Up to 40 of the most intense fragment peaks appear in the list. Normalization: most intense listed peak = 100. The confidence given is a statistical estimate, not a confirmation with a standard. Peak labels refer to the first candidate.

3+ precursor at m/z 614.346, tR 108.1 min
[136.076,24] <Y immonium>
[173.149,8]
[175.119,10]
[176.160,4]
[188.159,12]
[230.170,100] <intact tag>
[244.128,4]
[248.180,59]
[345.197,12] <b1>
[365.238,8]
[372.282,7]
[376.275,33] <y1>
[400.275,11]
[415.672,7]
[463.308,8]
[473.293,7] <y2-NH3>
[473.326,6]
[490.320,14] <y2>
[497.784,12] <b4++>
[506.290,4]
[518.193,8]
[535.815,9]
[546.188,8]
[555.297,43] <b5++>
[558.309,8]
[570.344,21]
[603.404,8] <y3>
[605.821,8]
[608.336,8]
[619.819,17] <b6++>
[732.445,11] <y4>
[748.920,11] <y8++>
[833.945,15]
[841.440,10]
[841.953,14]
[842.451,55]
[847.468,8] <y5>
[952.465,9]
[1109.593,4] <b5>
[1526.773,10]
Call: (tmt)-N(deam)K(tmt)YEDEINK(tmt)
Probability correct: 99%
Next best: -
Mods: a TMT 6/10/11-plex tag on the N-terminus, deamidation on N1, a TMT 6/10/11-plex tag on K2 and a TMT 6/10/11-plex tag on K9
Calculated monoisotopic mass: 1840.0187 Da
Explained intensity: 48%
Bond coverage: 6 of 8
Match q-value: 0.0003
Observed mass: 1840.016 Da

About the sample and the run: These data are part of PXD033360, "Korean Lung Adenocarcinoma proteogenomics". The origin of the sample is Homo sapiens. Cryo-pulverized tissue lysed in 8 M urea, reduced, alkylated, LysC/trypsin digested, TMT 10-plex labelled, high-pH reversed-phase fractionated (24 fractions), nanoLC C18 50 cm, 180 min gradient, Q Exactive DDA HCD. The sample: material: lung tissue; clinical group: never-smoker lung adenocarcinoma without EGFR or ALK alteration; extract: tryptic peptides, high-pH reversed-phase fraction, global proteome; fraction: 1. Protease: trypsin. Tandem mass spectra were obtained on Q Exactive by means of HCD fragmentation.